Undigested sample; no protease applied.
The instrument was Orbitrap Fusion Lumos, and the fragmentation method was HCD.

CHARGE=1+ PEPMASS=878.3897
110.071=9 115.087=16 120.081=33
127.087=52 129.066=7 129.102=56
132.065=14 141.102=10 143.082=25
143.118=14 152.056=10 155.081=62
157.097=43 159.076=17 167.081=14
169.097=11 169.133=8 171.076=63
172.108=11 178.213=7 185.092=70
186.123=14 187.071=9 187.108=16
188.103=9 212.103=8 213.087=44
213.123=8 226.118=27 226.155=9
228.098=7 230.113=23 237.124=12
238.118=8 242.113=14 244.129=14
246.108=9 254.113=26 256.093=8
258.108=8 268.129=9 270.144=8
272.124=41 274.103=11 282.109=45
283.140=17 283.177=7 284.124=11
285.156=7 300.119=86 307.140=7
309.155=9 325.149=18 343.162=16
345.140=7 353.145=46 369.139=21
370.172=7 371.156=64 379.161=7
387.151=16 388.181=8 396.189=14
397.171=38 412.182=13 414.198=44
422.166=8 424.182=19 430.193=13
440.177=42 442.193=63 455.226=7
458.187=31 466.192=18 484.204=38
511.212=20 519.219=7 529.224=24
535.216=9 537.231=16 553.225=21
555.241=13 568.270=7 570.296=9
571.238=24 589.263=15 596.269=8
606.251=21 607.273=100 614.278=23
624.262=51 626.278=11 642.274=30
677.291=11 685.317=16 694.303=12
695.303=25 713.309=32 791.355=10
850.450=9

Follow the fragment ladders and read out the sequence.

The precursor at m/z 878.3897, charge 1+, has a neutral mass of 877.382 Da.

y series | from C-terminus | start H2O + H+ (19.018):
y2 237.124: +218.106 = perhaps A + F (order unknown)
y ion 607.273: +370.149 = an unresolved gap
y ion 694.303: +87.030 = S
y ion 791.355: +97.052 = P
Between the last y ion and the whole peptide (MH+): 87.03 = S

The b-ion series, read from the N-terminus, with a start of 1.007 (one proton):
b2 185.092: +184.085 = perhaps P + S (order unknown)
b3 272.124: +87.032 = S
b5 484.204: +212.080 = perhaps D + P (order unknown)
b6 571.238: +87.034 = S
b7 642.274: +71.036 = A
b8 713.309: +71.035 = A
The last b ion falls 147.07 short of MH+ minus water, which corresponds to F

That gives SPS[gap 212.080]SAAF; these steps do not settle the rest.

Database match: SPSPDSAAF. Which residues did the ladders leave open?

Gap 212.080 -> PD (212.080)
The whole peptide comes to 877.382 Da, against 877.382 measured.

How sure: very high
Fragment assignments: F immonium 120.081, a2 157.097, b2 185.092, SAA-H2O internal 212.103, SAA internal 230.113, y2 237.124, a3 244.129, DSA-H2O internal 256.093, b3 272.124, DSA internal 274.103, SPD-H2O internal 282.109, SPD internal 300.119, DSAA internal 345.140, PDSA internal 371.156, SPDS internal 387.151, PSPD internal 397.171, PDSAA internal 442.193, b5-H2O 466.192, b5 484.204, b6-H2O 553.225, PSPDSA internal 555.241, b6 571.238, y6-H2O 589.263, y6 607.273, a7 614.278, b7-H2O 624.262, b7 642.274, a8 685.317, y7 694.303, b8-H2O 695.303, b8 713.309, y8 791.355